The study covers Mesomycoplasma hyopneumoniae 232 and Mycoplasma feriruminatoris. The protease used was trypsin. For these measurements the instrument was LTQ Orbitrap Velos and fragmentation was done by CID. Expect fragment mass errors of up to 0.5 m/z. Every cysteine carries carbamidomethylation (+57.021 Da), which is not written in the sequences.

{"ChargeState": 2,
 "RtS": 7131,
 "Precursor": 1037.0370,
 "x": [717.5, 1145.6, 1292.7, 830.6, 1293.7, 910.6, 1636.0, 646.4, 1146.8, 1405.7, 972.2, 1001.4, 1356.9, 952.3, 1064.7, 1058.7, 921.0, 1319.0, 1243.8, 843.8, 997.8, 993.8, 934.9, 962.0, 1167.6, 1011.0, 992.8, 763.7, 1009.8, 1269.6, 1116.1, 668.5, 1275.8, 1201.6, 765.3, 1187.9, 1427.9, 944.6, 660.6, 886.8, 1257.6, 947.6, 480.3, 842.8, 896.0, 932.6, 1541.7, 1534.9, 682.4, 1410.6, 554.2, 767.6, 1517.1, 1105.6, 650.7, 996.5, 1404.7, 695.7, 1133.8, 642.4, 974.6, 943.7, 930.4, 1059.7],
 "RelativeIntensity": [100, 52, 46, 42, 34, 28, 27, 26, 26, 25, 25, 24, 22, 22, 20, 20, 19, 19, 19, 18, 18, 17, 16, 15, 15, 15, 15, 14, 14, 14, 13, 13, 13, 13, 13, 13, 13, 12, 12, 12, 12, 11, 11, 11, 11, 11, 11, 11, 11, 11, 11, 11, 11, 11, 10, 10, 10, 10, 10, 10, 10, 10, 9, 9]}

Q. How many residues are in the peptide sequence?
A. The peptide has 19 residues.

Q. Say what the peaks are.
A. 646.4 y5; 717.5 y6; 830.6 y7; 943.7 y8; 1058.7 y9; 1145.6 y10; 1292.7 y11; 1405.7 y12; 1534.9 y13; 1636.0 y14; 952.3 y17++; 668.5 b7; 1243.8 b12; 1356.9 b13; 1427.9 b14; 1275.8 y11-NH3; 763.7 b8-H2O; 910.6 b9-H2O; 1059.7 y9 iso1; 1146.8 y10 iso1; 1293.7 y11 iso1

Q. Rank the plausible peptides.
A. VAGPLTEIFSDIIANQNDR (prob. 0.99)

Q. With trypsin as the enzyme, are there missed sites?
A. Missed sites: 0.

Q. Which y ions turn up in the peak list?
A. y5, y6, y7, y8, y9, y10, y11, y12, y13, y14 and y17.